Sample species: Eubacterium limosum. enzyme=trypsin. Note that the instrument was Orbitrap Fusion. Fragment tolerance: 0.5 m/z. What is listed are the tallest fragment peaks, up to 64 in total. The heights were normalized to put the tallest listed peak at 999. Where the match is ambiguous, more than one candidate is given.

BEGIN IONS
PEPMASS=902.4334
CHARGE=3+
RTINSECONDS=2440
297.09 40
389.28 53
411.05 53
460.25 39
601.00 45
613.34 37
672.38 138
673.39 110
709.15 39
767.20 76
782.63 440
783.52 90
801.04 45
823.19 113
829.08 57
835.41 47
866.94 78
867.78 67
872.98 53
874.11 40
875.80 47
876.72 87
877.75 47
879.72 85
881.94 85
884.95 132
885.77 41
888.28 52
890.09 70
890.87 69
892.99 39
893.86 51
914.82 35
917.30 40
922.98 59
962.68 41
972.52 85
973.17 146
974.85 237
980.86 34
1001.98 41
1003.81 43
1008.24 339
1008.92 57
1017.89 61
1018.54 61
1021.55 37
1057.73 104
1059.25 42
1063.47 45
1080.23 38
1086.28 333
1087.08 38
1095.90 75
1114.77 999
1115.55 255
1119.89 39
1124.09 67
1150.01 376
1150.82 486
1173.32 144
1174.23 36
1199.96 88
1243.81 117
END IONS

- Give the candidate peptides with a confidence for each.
  GYSVAGGVADAIC[Carbamidomethyl]NAVHDLYPDVDVK
Confidence in the match: confident, 99%
Next best: n/a

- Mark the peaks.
  672.38 y6, 835.41 y7, 1063.47 y9, 823.19 y14++, 972.52 y17++, 1008.24 y18++, 1057.73 y19++, 1086.28 y20++, 1114.77 y21++, 1150.01 y22++, 1199.96 y23++, 1173.32 b23++, 389.28 b4-H2O, 879.72 y15++ or b18++